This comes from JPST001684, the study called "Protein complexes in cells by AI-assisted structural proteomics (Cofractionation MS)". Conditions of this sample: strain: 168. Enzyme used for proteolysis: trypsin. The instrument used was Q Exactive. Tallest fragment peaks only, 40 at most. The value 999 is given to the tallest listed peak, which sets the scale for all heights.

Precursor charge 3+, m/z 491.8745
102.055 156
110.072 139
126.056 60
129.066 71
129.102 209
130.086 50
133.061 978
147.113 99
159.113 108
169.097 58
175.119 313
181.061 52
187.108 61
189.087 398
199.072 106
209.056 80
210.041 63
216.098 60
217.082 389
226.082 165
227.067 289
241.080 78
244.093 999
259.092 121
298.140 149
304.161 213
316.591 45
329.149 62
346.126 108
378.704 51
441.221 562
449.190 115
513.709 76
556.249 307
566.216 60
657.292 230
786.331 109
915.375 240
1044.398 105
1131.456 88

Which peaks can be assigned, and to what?
175.119 = y1 +R | 304.161 = y2 +E | 441.221 = y3 +H | 556.249 = y4 +N(+0.98) | 657.292 = y5 +T | 329.149 = y5^2 | 786.331 = y6 +E | 915.375 = y7 +E | 1131.456 = y9 +SE | 244.093 = b2 +DQ | 449.190 = y7-18^2 | 513.709 = y8-18^2 | 226.082 = b2-18 | 227.067 = b2-17 | 216.098 = a2 | 159.113 = internal VS-28 | 169.097 = internal VS-18 | 187.108 = internal VS | 189.087 = internal SE-28 | 199.072 = internal SE-18 | 217.082 = internal SE | 241.080 = internal EE-18 | 259.092 = internal EE | 346.126 = internal SEE | 102.055 = immonium E | 110.072 = immonium H

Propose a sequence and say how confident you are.
DQVSEEETN(+0.98)HER 99%

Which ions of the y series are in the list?
y1, y2, y3, y4, y5, y6, y7 and y9.

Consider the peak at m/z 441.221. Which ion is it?
The m/z 441.221 peak is y3, meaning the last 3 residues (HER), charge 1+.

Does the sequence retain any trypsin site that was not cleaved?
Missed sites: 0.

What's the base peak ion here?
That's b2 at m/z 244.093, in other words the first 2 residues (DQ), charge 1+.